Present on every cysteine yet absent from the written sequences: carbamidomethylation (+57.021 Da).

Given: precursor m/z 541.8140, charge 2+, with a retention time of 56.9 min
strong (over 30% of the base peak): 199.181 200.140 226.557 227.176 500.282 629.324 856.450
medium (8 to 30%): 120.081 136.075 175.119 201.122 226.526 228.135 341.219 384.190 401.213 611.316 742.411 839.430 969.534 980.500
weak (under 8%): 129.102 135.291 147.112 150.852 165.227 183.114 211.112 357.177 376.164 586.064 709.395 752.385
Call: LLNIEVPER (very high)
Elemental formula: C48H83N13O15 | Error: +0.3 ppm | Intensity explained: 72% | Cleavages seen: 7 of 8 | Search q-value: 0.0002 | Measured neutral mass: 1081.613 Da | Order not fixed by the main ion series: P7-E8
Annotation: {"y1": 175.119, "y3": 401.213, "y4": 500.282, "y5": 629.324, "y6": 742.411, "y7": 856.450, "y8": 969.534, "b2": 227.176, "b3": 341.219, "y3-NH3": 384.190, "y5-H2O": 611.316, "y7-NH3": 839.430, "a2": 199.181, "LN-CO internal": 200.140, "LN internal": 228.135, "NIE internal": 357.177}

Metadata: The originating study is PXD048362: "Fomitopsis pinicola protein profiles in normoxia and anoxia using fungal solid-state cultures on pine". Source organism: Fomitopsis pinicola. The proteins had been digested by trypsin. The instrument was Orbitrap Exploris 480.